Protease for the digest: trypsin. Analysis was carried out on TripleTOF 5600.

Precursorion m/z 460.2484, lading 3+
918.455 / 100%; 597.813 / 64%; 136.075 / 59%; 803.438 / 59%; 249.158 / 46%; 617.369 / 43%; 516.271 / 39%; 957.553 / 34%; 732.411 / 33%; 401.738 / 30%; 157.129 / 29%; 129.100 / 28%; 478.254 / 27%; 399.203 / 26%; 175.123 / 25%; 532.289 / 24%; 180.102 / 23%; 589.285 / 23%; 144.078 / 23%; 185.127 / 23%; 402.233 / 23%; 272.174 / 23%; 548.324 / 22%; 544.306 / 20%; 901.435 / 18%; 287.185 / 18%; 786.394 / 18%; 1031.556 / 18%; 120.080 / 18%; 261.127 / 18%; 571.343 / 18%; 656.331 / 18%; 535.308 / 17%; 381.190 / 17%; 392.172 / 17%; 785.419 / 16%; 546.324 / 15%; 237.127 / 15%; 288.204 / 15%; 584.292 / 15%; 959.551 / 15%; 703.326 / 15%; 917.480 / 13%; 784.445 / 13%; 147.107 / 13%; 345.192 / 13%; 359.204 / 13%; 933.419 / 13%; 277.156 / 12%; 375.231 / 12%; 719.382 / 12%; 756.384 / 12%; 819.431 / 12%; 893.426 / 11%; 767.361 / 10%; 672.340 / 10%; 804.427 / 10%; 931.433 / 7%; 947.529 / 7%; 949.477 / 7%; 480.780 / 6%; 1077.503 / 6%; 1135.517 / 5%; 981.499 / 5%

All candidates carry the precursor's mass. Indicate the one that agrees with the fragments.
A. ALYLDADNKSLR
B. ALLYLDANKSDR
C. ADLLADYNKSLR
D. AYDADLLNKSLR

A

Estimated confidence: near certain
Labelled peaks:
Y immonium 136.075
b2 185.127
y2 288.204
y3 375.231
y9++ 516.271
y10-NH3++ 589.285
y10++ 597.813
y5 617.369
y6 732.411
y7-H2O 785.419
y7 803.438
y8-NH3 901.435
y8 918.455
y9 1031.556